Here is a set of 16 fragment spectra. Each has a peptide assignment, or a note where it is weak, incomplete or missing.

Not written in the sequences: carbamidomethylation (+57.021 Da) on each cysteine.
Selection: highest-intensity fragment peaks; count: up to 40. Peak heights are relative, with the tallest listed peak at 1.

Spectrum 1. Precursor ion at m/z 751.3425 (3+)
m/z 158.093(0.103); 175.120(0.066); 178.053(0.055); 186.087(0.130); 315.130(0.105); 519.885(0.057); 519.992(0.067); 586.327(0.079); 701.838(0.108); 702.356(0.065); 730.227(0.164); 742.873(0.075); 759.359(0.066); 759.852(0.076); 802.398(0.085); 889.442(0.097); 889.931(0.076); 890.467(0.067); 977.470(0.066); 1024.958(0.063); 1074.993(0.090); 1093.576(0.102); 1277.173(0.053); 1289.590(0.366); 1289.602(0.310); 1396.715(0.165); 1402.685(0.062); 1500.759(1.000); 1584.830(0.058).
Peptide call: NAECFLDLPSESSSEPDAKR (good)
Mass error: -0.3 ppm
Bonds covered: 9 of 19
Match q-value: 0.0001
Explained peaks: 1289.602: y12, 186.087: b2, 701.838: y13²⁺, 315.130: b3, 158.093: a2, 889.442: y8, 802.398: y7, 586.327: y5, 175.120: y1, 759.359: y14²⁺, 1024.958: y18-H2O²⁺, 1402.685: y13

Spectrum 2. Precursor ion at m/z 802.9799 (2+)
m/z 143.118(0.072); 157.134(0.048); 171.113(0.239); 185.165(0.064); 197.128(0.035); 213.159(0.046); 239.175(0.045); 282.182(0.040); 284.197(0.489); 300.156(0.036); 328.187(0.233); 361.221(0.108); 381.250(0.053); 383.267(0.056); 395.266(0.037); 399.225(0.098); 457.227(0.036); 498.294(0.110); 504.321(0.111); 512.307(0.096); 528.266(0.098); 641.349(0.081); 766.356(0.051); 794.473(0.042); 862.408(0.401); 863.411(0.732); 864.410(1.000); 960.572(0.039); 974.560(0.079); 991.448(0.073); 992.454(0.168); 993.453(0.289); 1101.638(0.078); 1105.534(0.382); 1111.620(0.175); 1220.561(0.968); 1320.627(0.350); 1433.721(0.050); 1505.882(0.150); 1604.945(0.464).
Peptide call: VPLALHSVVGQPFLK (good)
Mass error: +0.2 ppm
Bonds covered: 6 of 14
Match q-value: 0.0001
Explained peaks: 1604.945: parent, 1111.620: y10, 1505.882: y14, 504.321: y4, 974.560: y9, 1101.638: b11, 381.250: b4, 794.473: parent-NH3²⁺, 197.128: b2

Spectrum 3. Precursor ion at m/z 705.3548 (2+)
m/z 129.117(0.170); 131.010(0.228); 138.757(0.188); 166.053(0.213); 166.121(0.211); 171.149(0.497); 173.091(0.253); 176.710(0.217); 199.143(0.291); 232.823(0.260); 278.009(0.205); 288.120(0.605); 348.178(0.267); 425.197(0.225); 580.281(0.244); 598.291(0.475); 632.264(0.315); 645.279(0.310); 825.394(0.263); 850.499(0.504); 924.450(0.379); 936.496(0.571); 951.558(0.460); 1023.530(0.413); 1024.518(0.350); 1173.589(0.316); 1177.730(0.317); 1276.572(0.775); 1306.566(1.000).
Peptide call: TADVVVMM[Oxidation]LDATK (tentative); alternatively TADVVVM[Oxidation]MLDATK (speculative)
Positional isomers that this scan does not fully resolve.
Explained peaks, assuming the first: 288.120: b3, 1023.530: y9, 924.450: y8, 825.394: y7, 173.091: b2

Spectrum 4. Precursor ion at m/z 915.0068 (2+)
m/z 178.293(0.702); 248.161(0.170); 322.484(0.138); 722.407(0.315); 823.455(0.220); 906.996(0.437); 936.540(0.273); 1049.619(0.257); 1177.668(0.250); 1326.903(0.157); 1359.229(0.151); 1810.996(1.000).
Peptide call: QPESPLQLLTPTYITK (good)
Mass error: +0.5 ppm
Bonds covered: 6 of 15
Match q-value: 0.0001
Explained peaks: 722.407: y6, 936.540: y8, 1049.619: y9, 1177.668: y10, 823.455: y7, 248.161: y2

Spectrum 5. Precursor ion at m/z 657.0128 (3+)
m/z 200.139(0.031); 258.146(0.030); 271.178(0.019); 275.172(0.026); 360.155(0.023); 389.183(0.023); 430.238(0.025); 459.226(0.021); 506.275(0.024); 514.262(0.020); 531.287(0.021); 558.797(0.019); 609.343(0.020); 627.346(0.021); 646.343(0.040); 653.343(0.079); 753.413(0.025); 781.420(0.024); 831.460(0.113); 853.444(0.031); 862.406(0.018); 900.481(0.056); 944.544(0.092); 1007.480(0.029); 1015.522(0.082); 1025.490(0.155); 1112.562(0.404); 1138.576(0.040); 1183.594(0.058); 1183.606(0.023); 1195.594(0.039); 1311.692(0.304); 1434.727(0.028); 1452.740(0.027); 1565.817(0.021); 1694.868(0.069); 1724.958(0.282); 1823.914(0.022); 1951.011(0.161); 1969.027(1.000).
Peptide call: EDLRLPEGDLGKEIEQK (firm)
Mass error: +0.1 ppm
Bonds covered: 11 of 16
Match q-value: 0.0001
Explained peaks: 1969.027: parent, 1724.958: y15, 1025.490: b9, 831.460: y7, 944.544: y8, 653.343: b12-H2O²⁺, 1694.868: b15, 646.343: y5, 1138.576: b10, 1195.594: b11, 853.444: b7, 258.146: y2-NH3, 1007.480: b9-H2O, 1434.727: b13-H2O, 1452.740: b13, 275.172: y2, 1565.817: b14, 627.346: b5, 609.343: b5-H2O, 514.262: b4, 558.797: y10²⁺

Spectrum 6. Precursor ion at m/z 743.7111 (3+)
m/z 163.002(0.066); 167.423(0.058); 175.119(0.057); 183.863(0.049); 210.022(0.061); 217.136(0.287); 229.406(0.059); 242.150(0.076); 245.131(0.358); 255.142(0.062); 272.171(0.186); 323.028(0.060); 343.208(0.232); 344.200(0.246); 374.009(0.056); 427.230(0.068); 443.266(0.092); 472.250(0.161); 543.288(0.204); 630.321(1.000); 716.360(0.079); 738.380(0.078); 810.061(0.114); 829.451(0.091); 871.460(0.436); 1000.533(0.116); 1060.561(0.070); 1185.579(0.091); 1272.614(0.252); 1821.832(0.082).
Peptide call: MLVVGSELQSDAQQLSAEAPR (firm)
Mass error: +0.3 ppm
Bonds covered: 14 of 20
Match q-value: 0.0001
Explained peaks: 630.321: y6, 871.460: y8, 245.131: b2, 217.136: a2, 1272.614: y12, 344.200: b3, 343.208: y3, 543.288: y5, 272.171: y2, 472.250: y4, 443.266: b4, 829.451: b8, 1185.579: y11, 716.360: b7, 242.150: internal LQ, 427.230: y8-H2O²⁺, 255.142: y2-NH3, 175.119: y1

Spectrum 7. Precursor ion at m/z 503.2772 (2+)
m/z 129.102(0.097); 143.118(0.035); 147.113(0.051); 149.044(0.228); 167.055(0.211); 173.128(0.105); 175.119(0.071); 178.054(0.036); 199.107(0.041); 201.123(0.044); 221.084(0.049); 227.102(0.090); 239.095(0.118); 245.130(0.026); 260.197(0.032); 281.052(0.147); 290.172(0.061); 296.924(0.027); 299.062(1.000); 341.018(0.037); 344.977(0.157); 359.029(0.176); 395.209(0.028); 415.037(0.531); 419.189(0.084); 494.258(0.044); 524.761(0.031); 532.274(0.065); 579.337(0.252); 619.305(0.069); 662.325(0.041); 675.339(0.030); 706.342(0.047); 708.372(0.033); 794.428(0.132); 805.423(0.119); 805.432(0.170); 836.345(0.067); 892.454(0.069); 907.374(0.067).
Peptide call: LSPEPVAHR (firm)
Mass error: -0.5 ppm
Bonds covered: 5 of 8
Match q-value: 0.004
Explained peaks: 579.337: y5, 805.432: y7, 173.128: a2, 175.119: y1, 892.454: y8, 290.172: y5²⁺, 201.123: b2, 708.372: y6

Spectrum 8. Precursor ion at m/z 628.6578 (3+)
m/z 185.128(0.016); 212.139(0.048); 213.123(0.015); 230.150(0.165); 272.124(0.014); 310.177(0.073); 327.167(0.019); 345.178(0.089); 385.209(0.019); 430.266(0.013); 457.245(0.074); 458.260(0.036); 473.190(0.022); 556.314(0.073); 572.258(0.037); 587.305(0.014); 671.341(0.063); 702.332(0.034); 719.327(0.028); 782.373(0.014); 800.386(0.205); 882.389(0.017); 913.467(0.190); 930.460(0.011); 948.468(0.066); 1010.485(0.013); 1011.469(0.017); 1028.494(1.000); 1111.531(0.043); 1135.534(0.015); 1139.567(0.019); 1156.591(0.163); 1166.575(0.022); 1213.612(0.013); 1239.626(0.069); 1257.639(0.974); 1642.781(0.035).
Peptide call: IKYYNYCLIHNVQR (tentative); alternatively LWVVFTNFCLFFYK (speculative)
More than one peptide fits the precursor and some of the fragments.
Explained peaks, assuming the first: 1642.781: y12, 1213.612: b9-H2O

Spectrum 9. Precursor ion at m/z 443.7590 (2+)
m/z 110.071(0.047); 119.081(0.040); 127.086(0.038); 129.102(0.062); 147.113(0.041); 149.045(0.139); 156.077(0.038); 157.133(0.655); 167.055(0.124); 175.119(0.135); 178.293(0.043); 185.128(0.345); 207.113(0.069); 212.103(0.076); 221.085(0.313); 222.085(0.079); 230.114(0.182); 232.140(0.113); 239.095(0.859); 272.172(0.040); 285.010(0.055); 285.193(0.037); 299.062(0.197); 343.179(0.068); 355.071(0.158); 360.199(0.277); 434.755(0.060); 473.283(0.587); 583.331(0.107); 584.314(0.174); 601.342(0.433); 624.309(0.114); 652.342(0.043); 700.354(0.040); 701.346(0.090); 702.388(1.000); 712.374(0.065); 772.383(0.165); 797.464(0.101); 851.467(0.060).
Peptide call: ALTQIQGR (firm)
Mass error: +0.3 ppm
Bonds covered: 6 of 7
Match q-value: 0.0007
Explained peaks: 702.388: y6, 157.133: a2, 473.283: y4, 601.342: y5, 185.128: b2, 360.199: y3, 230.114: internal TQ, 584.314: y5-NH3, 175.119: y1, 232.140: y2, 797.464: y7-H2O, 212.103: internal TQ-H2O, 434.755: parent-H2O²⁺

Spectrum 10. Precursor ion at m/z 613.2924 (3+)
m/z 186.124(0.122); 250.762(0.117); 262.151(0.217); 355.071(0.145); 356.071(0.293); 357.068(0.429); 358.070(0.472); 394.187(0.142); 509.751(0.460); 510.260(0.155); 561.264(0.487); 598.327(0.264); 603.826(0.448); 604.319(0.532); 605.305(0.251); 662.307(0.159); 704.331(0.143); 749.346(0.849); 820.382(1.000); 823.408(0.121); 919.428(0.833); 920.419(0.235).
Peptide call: RQSSGSTTNVASTPSDSR (good)
Mass error: -0.4 ppm
Bonds covered: 7 of 17
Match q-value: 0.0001
Explained peaks: 820.382: y8, 749.346: y7, 919.428: b9, 561.264: y5, 509.751: b10²⁺, 262.151: y2, 662.307: y6, 704.331: b7, 394.187: b8-H2O²⁺

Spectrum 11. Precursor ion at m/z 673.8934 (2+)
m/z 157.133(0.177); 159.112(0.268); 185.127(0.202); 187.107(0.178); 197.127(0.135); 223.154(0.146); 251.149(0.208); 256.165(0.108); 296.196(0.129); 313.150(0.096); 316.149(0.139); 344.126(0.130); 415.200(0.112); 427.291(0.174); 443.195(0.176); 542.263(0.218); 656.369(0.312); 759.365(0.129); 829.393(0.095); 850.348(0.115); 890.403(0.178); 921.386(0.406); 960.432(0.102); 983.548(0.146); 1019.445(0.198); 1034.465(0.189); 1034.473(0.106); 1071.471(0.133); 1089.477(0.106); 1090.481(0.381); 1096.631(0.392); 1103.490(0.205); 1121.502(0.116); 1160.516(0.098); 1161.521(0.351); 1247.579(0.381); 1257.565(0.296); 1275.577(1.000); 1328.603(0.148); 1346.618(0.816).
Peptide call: HLLLVDPEGVVR (good)
Mass error: +0.3 ppm
Bonds covered: 3 of 11
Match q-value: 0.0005
Explained peaks: 1096.631: y10, 656.369: y6, 251.149: b2, 223.154: a2, 983.548: y9

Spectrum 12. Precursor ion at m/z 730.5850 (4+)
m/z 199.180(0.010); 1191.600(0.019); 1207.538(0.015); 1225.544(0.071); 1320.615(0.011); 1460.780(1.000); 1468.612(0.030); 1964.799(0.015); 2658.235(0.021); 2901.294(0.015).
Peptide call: TCGSGHLEHTSSVDILPNESHSDQSPK (tentative)
Explained peaks: 1225.544: y11, 1468.612: b14, 2658.235: y25, 1207.538: y11-H2O, 1320.615: y12-H2O

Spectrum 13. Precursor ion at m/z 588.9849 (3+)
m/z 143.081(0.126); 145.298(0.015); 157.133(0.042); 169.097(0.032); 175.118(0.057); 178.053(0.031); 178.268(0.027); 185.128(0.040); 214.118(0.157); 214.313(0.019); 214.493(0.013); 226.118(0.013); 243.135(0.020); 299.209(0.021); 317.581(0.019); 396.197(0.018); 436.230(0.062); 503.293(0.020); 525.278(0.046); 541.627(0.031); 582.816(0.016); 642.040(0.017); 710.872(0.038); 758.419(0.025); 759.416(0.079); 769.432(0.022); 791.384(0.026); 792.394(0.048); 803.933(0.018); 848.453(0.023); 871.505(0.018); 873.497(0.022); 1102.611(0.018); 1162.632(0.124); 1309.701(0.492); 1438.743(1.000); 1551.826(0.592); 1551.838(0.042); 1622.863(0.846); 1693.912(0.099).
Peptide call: AAALEFLNRFEEAKR (firm)
Mass error: +0.6 ppm
Bonds covered: 9 of 14
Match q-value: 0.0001
Explained peaks: 1438.743: y11, 1622.863: y13, 1551.826: y12, 1309.701: y10, 214.118: b3, 143.081: b2, 1162.632: y9, 1693.912: y14, 175.118: y1, 525.278: y8²⁺, 157.133: internal AL-CO, 185.128: internal AL, 710.872: y11-H2O²⁺, 541.627: y13³⁺, 503.293: y4, 243.135: internal LE

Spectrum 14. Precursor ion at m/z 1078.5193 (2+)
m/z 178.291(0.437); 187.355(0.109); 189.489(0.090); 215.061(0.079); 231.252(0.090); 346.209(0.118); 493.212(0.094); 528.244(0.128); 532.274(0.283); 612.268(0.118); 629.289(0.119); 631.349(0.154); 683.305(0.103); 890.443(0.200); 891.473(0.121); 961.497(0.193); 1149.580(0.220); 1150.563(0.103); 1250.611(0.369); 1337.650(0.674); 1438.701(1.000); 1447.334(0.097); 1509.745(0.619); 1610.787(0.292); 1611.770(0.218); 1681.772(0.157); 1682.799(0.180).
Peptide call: GTTTNATATSTSTASTAVADAQK (firm)
Mass error: -0.0 ppm
Bonds covered: 10 of 22
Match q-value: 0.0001
Explained peaks: 1438.701: y15, 1337.650: y14, 1509.745: y16, 1250.611: y13, 1610.787: y17, 532.274: y5, 1149.580: y12, 961.497: y10, 631.349: y6, 528.244: b6-H2O, 629.289: b7-H2O, 346.209: y3

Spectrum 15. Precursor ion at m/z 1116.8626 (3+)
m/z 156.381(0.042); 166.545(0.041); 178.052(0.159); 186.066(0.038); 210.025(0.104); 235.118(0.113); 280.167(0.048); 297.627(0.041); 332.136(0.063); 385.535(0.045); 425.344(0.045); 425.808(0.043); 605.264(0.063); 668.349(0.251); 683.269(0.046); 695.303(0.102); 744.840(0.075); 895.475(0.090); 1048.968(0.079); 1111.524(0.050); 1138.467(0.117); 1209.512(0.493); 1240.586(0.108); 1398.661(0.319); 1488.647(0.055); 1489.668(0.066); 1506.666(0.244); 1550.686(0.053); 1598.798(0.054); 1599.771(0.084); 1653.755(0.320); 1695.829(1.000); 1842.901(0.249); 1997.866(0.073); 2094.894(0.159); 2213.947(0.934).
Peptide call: VANEESEHNQAPTVFPSLGTSEEGGLPHTSAR (good)
Mass error: +0.2 ppm
Bonds covered: 9 of 31
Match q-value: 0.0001
Explained peaks: 1695.829: y17, 1209.512: b11, 1653.755: b15, 1398.661: y14, 668.349: y6, 1842.901: y18, 1506.666: b14, 1138.467: b10, 235.118: internal PH, 1240.586: y12, 695.303: b13-H2O²⁺, 895.475: y9, 744.840: b14-H2O²⁺, 1489.668: b14-NH3, 605.264: b11²⁺, 1598.798: y16

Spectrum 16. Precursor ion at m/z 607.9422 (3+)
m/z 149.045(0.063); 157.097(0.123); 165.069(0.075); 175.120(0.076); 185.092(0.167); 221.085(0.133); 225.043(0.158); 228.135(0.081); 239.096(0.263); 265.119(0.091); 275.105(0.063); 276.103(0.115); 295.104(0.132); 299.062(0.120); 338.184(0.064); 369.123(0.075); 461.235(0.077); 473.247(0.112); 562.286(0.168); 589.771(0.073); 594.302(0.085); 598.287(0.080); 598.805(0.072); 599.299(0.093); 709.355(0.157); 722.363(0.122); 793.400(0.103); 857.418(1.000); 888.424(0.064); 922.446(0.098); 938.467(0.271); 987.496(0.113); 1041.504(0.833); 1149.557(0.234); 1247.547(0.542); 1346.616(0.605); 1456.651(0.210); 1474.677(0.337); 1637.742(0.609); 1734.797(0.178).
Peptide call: SPYQVGEGNSNEDNRR (good)
Mass error: +0.6 ppm
Bonds covered: 6 of 15
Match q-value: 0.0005
Explained peaks: 1637.742: y14, 1346.616: y12, 1247.547: y11, 1474.677: y13, 1734.797: y15, 185.092: b2, 157.097: a2, 175.120: y1

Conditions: Biological source: Mus musculus. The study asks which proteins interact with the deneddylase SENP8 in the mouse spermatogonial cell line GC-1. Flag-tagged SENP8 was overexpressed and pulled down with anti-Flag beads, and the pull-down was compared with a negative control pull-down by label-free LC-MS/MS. Proteins were proteolysed with trypsin. Spectra were acquired on Orbitrap Fusion Lumos. Where isotope peaks gave a fragment's charge, it was converted to its singly charged m/z.